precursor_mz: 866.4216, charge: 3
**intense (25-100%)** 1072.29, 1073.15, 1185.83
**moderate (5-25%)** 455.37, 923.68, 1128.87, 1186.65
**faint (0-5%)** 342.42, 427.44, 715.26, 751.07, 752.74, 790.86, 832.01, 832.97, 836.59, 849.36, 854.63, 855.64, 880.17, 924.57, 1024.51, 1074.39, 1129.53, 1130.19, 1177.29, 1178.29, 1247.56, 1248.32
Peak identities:
342.42  b3
455.37  b4
715.26  y19^3
923.68  y16^2
1072.29  y19^2
1128.87  y20^2
1185.83  y21^2
Proposed peptide: NINLPSLSSGDNQDDKTYIFEAR
Probability correct: 0.90
Runners-up: -
Modified residues: none
Elemental formula: C111H173N31O41
Error: +0.9 ppm
Matched intensity: 67%
Cleavages seen: 4 of 22
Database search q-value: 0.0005
Measured neutral mass: 2596.243 Da
Order not fixed by the main ion series: N1-I2, P5-L7, S8-R23

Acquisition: Species listed for the study: Bathymodiolus thermophilus and Bathymodiolus azoricus. Recorded for this sample: material: gill tissue. Proteolytic enzyme: trypsin. MS2 resolution: low (0.5 m/z tolerance).